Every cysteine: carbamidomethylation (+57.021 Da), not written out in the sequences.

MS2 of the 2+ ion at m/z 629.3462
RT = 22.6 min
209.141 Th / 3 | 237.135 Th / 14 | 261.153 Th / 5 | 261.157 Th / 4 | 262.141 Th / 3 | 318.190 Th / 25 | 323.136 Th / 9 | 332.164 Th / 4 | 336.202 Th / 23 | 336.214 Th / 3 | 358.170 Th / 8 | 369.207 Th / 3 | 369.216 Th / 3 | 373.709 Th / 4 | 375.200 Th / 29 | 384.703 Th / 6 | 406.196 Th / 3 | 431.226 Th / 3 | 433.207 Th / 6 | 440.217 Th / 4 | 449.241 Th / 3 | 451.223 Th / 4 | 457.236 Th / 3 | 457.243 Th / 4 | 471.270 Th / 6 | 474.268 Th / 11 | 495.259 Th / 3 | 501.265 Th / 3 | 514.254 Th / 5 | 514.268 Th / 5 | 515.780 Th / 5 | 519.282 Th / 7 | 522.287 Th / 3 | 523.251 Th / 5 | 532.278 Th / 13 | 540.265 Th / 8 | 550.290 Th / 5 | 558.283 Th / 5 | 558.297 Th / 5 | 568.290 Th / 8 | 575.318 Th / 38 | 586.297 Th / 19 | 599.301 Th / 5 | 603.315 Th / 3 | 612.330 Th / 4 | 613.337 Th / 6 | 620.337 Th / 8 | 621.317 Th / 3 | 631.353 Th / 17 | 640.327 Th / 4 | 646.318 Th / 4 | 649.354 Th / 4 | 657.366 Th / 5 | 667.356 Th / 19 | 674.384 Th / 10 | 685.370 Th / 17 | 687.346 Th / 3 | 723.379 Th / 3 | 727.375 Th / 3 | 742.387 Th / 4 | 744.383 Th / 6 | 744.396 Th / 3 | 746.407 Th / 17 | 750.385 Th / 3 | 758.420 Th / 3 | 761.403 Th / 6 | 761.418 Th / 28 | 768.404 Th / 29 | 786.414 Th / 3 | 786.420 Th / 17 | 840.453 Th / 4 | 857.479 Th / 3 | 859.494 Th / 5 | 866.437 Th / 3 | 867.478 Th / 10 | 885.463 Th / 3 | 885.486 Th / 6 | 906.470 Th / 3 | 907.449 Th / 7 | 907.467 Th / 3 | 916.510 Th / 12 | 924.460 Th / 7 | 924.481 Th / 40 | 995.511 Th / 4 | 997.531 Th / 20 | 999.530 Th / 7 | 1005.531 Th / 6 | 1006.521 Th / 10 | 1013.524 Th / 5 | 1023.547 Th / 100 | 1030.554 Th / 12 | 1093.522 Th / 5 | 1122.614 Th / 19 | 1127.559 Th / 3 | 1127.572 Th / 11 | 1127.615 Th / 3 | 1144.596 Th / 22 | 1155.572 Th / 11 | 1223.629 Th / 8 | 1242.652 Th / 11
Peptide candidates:
  LNNGLNIEKDK, probable
Elemental formula: C53H92N16O19
Monoisotopic mass: 1256.6725 Da
Backbone bonds with an ion: 7 of 10
Precursor neutral mass: 1256.678 Da
Residues the ladder does not order: N6-I7, E8-K9, D10-K11
Ion assignments: 1144.596 y10, 746.407 y6, 916.510 y8, 1030.554 y9, 1127.572 y10-NH3, 620.337 p-H2O^2, 519.282 y4, 515.780 y9^2, 1013.524 y9-NH3, 859.494 y7, 373.709 y6^2, 495.259 b5-NH3, 501.265 y4-H2O, 262.141 y2
Probable second peptide in the scan: HVVYSVTVNNK/2 at m/z 630.34, with 237.135 b2, 261.157 y2, 336.202 b3, 375.200 y3, 474.268 y4, 575.318 y5, 586.297 b5, 674.384 y6, 685.370 b6, 761.418 y7, 786.420 b7, 885.486 b8, 924.481 y8, 999.530 b9, 1023.547 y9, 1122.614 y10

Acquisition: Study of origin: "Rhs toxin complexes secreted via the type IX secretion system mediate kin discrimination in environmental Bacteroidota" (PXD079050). Organism of origin: Chryseobacterium nematophagum. The digesting enzyme was trypsin. Run on timsTOF HT.